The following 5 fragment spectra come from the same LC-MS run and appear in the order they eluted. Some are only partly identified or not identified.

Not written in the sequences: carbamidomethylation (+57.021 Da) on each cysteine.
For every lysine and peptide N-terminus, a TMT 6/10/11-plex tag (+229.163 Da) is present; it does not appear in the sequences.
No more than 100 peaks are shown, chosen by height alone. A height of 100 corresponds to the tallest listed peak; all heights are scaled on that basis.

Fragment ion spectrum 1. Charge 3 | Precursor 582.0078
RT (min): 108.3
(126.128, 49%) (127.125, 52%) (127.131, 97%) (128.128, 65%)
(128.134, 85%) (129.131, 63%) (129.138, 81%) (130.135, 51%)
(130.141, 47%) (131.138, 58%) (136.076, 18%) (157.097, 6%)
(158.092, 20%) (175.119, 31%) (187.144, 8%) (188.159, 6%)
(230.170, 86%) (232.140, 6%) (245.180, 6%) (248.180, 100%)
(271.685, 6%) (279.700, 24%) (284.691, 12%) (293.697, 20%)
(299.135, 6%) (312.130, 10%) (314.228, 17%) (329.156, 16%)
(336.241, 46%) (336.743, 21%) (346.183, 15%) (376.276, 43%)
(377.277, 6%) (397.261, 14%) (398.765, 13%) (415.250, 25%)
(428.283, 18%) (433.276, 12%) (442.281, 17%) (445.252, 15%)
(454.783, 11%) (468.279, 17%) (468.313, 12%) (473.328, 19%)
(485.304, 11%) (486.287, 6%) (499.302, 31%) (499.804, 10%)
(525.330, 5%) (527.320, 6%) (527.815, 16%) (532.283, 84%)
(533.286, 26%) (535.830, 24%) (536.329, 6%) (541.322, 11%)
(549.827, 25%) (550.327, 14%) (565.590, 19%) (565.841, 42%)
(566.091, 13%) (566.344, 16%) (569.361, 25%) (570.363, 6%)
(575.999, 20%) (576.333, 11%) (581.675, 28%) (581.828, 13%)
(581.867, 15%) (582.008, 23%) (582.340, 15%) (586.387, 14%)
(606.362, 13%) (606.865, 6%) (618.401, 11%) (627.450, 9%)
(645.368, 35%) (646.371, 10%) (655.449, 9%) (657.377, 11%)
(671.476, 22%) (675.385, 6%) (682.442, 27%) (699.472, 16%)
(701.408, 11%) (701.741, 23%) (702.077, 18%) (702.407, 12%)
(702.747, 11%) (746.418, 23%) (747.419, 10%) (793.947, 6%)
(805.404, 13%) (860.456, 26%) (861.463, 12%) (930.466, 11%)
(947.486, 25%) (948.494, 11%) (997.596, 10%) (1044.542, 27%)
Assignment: RVTIPSNTISVNGR via the M+1 peak
How sure: very strong
PTMs: only the fixed ones | Formula: C71[13C]4H132N23[15N]O23 | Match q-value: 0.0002 | Protein match: Cordon-bleu protein-like 1 (COBLL1, Q53SF7) | Measured neutral mass: 1743.002 Da (M+1 peak)
Marked peaks:
127.131  reporter ion
230.170  intact tag
128.134  reporter ion
532.283  y_5
129.138  reporter ion
128.128  reporter ion
129.131  reporter ion
131.138  reporter ion
127.125  reporter ion
130.135  reporter ion
126.128  reporter ion
130.141  reporter ion
645.368  y_6
175.119  y_1
499.302  b_7(2+)
581.675  parent(3+)
682.442  b_4-17
1044.542  y_10
533.286  y_5 iso1
860.456  y_8
569.361  b_3-17
549.827  b_8(2+)
947.486  y_9
582.008  parent(3+) iso1
746.418  y_7
671.476  a_4
575.999  parent-17(3+)
158.092  y_1-17
293.697  b_3(2+)
442.281  b_6(2+)
329.156  y_3-17
699.472  b_4
445.252  y_4
582.340  parent(3+) iso2
346.183  y_3
586.387  b_3
550.327  b_8(2+) iso1
398.765  b_5(2+)
433.276  b_6-18(2+)
284.691  b_3-18(2+)
468.313  b_2-17
861.463  y_8 iso1
930.466  y_9-17
948.494  y_9 iso1
576.333  parent-17(3+) iso1
646.371  y_6 iso1
747.419  y_7 iso1
499.804  b_7(2+) iso1
997.596  b_7
232.140  y_2
299.135  int(PSN)
570.363  b_3-17 iso1

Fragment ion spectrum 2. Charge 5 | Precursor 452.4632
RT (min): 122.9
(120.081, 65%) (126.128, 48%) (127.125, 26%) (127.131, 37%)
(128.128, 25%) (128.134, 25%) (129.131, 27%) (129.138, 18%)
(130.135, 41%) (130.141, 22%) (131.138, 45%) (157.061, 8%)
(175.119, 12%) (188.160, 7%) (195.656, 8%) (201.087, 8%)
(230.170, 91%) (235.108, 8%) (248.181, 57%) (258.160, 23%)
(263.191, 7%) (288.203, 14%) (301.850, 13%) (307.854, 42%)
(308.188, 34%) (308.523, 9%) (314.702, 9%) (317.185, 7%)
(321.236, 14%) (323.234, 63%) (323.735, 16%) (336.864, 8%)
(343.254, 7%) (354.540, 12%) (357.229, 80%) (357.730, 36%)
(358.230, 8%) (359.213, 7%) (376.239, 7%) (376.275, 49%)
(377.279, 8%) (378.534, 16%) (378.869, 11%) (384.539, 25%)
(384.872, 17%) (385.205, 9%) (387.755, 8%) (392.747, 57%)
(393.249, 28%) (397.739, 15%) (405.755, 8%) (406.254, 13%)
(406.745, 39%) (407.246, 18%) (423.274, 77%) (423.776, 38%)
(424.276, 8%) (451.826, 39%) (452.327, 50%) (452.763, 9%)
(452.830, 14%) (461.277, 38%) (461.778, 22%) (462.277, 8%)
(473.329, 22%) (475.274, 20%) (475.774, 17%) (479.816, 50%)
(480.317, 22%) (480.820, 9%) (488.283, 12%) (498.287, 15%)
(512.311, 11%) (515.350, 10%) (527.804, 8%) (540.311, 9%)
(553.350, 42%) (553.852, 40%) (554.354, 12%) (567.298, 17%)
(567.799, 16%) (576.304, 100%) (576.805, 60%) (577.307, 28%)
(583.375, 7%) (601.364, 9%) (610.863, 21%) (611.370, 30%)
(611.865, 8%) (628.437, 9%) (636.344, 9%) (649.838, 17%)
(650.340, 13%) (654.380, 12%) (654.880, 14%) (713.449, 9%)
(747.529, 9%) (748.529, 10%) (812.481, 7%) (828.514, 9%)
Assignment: ERLPSHSDFLAELRK via the M+2 peak
How sure: very strong
PTMs: only the fixed ones | Formula: C95[13C]8H168N26[15N]2O28 | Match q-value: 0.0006 | Protein match: Integrin alpha-M (ITGAM, P11215) | Measured neutral mass: 2257.280 Da (M+2 peak)
Marked peaks:
576.304  b_8(2+)
230.170  intact tag
423.274  y_5(2+)
120.081  imm F
323.234  y_3(2+)
576.805  b_8(2+) iso1
479.816  y_6(2+)
376.275  y_1
126.128  reporter ion
131.138  reporter ion
553.350  y_7(2+)
130.135  reporter ion
553.852  y_7(2+) iso1
406.745  b_5(2+)
423.776  y_5(2+) iso1
127.131  reporter ion
611.370  b_3-17
577.307  b_8(2+) iso2
129.131  reporter ion
127.125  reporter ion
128.128  reporter ion
384.539  b_8(3+)
128.134  reporter ion
258.160  b_2(2+)
480.317  y_6(2+) iso1
130.141  reporter ion
610.863  y_8(2+)
475.274  b_6(2+)
129.138  reporter ion
407.246  b_5(2+) iso1
649.838  b_9(2+)
567.298  b_8-18(2+)
475.774  b_6(2+) iso1
384.872  b_8(3+) iso1
323.735  y_3(2+) iso1
567.799  b_8-18(2+) iso1
397.739  b_5-18(2+)
498.287  b_2-17
654.880  y_9(2+) iso1
650.340  b_9(2+) iso1
654.380  y_9(2+)
554.354  y_7(2+) iso2
515.350  y_2-17
385.205  b_8(3+) iso2
480.820  y_6(2+) iso2
314.702  b_3(2+)
628.437  y_3-17
828.514  y_5-17
201.087  int(AE)
387.755  y_4(2+)
377.279  y_1 iso1
424.276  y_5(2+) iso2
359.213  b_1
317.185  b_6(3+)
812.481  b_5

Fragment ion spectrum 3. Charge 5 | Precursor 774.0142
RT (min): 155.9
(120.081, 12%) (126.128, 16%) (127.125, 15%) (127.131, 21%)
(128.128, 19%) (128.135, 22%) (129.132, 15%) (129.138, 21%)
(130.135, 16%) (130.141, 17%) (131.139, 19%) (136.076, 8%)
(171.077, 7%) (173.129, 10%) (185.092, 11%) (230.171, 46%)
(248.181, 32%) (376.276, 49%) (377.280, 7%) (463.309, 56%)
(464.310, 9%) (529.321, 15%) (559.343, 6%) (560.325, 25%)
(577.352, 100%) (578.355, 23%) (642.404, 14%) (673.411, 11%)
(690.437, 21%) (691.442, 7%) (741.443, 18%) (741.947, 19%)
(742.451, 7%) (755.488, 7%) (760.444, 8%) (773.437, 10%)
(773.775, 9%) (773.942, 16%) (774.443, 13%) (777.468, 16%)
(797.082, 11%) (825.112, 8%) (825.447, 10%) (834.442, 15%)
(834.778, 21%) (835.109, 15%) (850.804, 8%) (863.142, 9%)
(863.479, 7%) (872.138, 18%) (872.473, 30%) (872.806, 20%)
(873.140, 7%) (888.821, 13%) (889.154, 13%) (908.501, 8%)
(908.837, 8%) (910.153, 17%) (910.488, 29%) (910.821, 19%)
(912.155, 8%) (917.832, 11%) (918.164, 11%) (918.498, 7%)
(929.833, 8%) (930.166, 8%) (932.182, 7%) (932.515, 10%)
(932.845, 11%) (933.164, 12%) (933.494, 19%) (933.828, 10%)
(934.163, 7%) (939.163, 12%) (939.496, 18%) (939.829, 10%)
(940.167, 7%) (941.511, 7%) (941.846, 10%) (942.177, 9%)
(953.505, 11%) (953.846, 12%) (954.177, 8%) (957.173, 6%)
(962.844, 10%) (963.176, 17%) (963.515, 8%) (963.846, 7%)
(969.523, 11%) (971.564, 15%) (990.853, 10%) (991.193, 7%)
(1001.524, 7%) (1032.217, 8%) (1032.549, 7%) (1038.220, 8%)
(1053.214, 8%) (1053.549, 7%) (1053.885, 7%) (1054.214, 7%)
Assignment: GIEILTDM[Oxidation]SRPVELSDRETLLN[Deamidated]SATTSLNSK
How sure: moderate
Other contenders: GIEILTDM[Oxidation]SRPVELSDR[Deamidated]ETLLNSATTSLNSK [very weak]
The site of the modification is ambiguous.
Protein match: T-complex protein 1 subunit delta (CCT4, P50991) | Measured neutral mass: 3865.035 Da
Marked peaks for the first candidate:
577.352  y_3
463.309  y_2
376.276  y_1
230.171  intact tag
872.473  b_21(3+) iso1
560.325  y_3-17
578.355  y_3 iso1
128.135  reporter ion
690.437  y_4
129.138  reporter ion
834.778  b_20(3+) iso1
127.131  reporter ion
872.806  b_21(3+) iso2
131.139  reporter ion
128.128  reporter ion
872.138  b_21(3+)
130.141  reporter ion
130.135  reporter ion
126.128  reporter ion
777.468  y_5
529.321  b_3
129.132  reporter ion
971.564  b_7
127.125  reporter ion
835.109  b_20(3+) iso2
834.442  b_20(3+)
642.404  b_4
673.411  y_4-17
464.310  y_2 iso1
760.444  y_5-17
873.140  b_21(3+) iso3
755.488  b_5
691.442  y_4 iso1
377.280  y_1 iso1
1001.524  b_16(2+)
559.343  y_3-18

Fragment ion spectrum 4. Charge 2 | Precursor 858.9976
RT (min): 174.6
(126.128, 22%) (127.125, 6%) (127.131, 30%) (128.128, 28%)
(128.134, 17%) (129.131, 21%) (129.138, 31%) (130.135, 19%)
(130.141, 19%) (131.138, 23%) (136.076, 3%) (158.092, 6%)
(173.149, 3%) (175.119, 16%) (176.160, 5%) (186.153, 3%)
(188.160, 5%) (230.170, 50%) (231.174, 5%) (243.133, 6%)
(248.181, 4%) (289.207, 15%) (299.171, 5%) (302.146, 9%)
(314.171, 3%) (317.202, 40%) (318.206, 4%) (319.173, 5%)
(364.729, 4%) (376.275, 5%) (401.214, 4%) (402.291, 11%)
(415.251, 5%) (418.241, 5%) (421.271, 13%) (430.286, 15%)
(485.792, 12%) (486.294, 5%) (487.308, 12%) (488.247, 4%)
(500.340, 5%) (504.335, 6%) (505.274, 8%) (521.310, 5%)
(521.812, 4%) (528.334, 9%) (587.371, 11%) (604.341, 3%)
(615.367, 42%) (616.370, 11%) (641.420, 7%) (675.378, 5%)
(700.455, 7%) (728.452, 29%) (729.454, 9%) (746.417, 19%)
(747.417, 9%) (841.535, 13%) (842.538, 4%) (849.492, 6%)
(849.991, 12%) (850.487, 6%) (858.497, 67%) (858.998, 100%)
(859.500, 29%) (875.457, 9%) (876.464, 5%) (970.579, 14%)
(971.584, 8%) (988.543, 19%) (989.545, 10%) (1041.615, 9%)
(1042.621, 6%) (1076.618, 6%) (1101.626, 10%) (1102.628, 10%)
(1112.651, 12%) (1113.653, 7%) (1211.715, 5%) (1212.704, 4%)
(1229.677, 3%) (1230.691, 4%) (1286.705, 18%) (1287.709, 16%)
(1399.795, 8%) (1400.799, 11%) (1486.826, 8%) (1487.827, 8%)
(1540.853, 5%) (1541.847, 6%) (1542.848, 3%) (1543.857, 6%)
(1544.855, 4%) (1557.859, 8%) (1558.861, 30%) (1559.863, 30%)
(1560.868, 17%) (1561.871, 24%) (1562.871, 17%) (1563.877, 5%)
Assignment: SLGQILEAAVSVGSR via the M+1 peak
How sure: very strong
PTMs: only the fixed ones | Formula: C71[13C]4H131N20[15N]O24 | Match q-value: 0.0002 | Protein match: Maestro heat-like repeat-containing protein family member 1 (MROH1, Q8NDA8) | Measured neutral mass: 1715.981 Da (M+1 peak)
Marked peaks:
858.998  parent(2+) iso1
858.497  parent(2+)
230.170  intact tag
615.367  b_4
317.202  b_1
129.138  reporter ion
127.131  reporter ion
728.452  b_5
859.500  parent(2+) iso2
128.128  reporter ion
131.138  reporter ion
126.128  reporter ion
129.131  reporter ion
746.417  y_8
988.543  y_10
130.135  reporter ion
130.141  reporter ion
1286.705  y_13
128.134  reporter ion
1287.709  y_13 iso1
175.119  y_1
430.286  b_2
289.207  a_1
970.579  b_7
841.535  b_6
849.991  parent-17(2+)
487.308  b_3
1112.651  b_9
587.371  a_4
616.370  b_4 iso1
402.291  a_2
1400.799  y_14 iso1
1102.628  y_11 iso1
989.545  y_10 iso1
1101.626  y_11
1041.615  b_8
747.417  y_8 iso1
302.146  y_3-17
729.454  b_5 iso1
875.457  y_9
505.274  y_5
971.584  b_7 iso1
1399.795  y_14
1113.653  b_9 iso1
700.455  a_5
158.092  y_1-17
850.487  parent-17(2+) iso1
1042.621  b_8 iso1
127.125  reporter ion
849.492  parent-18(2+)
243.133  int(LE)
1211.715  b_10
299.171  int(LGQ)
418.241  y_4
319.173  y_3
675.378  y_7
876.464  y_9 iso1
231.174  intact tag iso1
842.538  b_6 iso1
318.206  b_1 iso1
488.247  y_5-17
401.214  y_4-17
1230.691  y_12 iso1
604.341  y_6
1229.677  y_12
314.171  int(LEA)

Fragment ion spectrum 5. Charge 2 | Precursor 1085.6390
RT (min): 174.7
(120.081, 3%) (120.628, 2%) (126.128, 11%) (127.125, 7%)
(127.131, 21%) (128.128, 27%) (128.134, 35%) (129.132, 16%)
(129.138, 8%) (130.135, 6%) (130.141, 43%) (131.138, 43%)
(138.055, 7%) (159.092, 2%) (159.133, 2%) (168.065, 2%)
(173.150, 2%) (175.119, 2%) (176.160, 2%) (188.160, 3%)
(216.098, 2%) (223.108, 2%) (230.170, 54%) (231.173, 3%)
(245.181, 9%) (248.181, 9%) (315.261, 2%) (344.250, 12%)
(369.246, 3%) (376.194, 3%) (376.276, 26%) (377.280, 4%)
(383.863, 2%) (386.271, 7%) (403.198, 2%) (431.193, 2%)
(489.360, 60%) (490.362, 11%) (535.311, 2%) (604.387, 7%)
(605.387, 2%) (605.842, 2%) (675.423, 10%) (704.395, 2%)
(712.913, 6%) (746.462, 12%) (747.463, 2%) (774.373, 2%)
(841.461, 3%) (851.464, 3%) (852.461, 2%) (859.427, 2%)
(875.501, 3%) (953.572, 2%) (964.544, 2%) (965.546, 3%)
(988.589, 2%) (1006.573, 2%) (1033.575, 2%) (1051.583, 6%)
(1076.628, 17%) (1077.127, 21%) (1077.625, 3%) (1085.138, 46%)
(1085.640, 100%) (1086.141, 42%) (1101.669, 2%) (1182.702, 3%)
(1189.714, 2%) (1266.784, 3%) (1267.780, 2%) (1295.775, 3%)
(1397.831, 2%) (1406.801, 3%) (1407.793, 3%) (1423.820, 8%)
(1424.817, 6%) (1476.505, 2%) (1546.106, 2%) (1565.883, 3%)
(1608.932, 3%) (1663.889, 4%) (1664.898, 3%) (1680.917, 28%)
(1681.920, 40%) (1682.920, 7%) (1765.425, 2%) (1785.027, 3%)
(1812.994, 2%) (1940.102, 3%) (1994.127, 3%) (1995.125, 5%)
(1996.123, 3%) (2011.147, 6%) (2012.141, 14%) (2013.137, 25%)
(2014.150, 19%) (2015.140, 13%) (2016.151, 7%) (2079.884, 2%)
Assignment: RFSTFLSLLEAADLK via the M+1 peak
How sure: very strong
PTMs: only the fixed ones | Formula: C95[13C]8H167N21[15N]2O27 | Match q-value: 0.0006 | Protein match: Periostin (POSTN, Q15063) | Measured neutral mass: 2169.263 Da (M+1 peak)
Marked peaks:
1085.640  parent(2+) iso1
489.360  y_2
230.170  intact tag
1085.138  parent(2+)
130.141  reporter ion
131.138  reporter ion
1086.141  parent(2+) iso2
1681.920  b_13 iso1
128.134  reporter ion
1680.917  b_13
128.128  reporter ion
376.276  y_1
127.131  reporter ion
1077.127  parent-17(2+) iso1
1076.628  parent-17(2+)
129.132  reporter ion
746.462  y_5
126.128  reporter ion
490.362  y_2 iso1
675.423  y_4
1423.820  b_10
129.138  reporter ion
127.125  reporter ion
386.271  b_1
1682.920  b_13 iso2
604.387  y_3
130.135  reporter ion
1424.817  b_10 iso1
1051.583  b_7-17
377.280  y_1 iso1
1663.889  b_13-17
1077.625  parent-17(2+) iso2
965.546  b_6-17 iso1
120.081  imm F
851.464  b_5-17
1407.793  b_10-17 iso1
875.501  y_6
1565.883  b_12
231.173  intact tag iso1
1664.898  b_13-17 iso1
1406.801  b_10-17
747.463  y_5 iso1
852.461  b_5-17 iso1
964.544  b_6-17
988.589  y_7
1101.669  y_8
704.395  b_4-17
605.387  y_3 iso1

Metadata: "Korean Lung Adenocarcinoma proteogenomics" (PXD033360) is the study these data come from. Sample from Homo sapiens. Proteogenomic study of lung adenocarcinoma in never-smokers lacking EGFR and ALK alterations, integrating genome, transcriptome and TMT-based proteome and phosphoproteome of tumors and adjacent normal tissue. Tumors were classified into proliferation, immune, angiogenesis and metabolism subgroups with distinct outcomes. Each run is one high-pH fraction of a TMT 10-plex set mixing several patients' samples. Experimental condition: material: lung tissue; clinical group: never-smoker lung adenocarcinoma without EGFR or ALK alteration; extract: tryptic peptides, high-pH reversed-phase fraction, global proteome; fraction: 2. Digest: trypsin. The fragmentation method was HCD, and the measurements were made on Q Exactive.